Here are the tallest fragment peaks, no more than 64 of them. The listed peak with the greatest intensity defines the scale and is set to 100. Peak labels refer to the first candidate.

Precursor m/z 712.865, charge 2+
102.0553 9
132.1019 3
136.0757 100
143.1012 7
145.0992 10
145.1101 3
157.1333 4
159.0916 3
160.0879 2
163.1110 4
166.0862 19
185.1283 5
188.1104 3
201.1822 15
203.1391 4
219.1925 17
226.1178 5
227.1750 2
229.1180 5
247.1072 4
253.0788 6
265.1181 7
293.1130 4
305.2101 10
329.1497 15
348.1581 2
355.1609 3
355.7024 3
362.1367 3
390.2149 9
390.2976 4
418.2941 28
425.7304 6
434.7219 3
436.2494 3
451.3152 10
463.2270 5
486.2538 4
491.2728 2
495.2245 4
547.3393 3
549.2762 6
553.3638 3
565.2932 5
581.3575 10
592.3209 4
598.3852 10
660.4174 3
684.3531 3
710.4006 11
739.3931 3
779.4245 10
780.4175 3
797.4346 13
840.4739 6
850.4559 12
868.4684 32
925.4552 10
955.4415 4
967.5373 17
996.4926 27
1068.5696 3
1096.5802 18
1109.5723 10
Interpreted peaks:
Imm-E: 102.0553
Imm-Y: 136.0757
y1: 166.0862
int. VE: 229.1180
int. YE-CO: 265.1181
int. YE: 293.1130
tag ion: 305.2101
y2: 329.1497
a1: 390.2976
b1: 418.2941
a2: 553.3638
b2: 581.3575
b3: 710.4006
b4-H2O: 779.4245
b4: 797.4346
a5: 840.4739
b5-H2O: 850.4559
b5: 868.4684
b6: 967.5373
b7: 1096.5802
Suggested sequence: (itraq8)-LYESAVEYF - near certain
Calculated mass: 1423.7178 Da
Cleavages seen: 8 of 8
Protein match: vesicle-fusing ATPase (C7M84_015803, A0A3R7PBU3)
Organism: Penaeus vannamei

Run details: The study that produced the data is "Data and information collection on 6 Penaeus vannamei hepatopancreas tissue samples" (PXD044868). Organism(s): Penaeus vannamei. Experimental condition: material: hepatopancreas; treatment: white spot syndrome virus infection; time: 12 h post infection. The digestion used trypsin. Instrument = Q Exactive HF.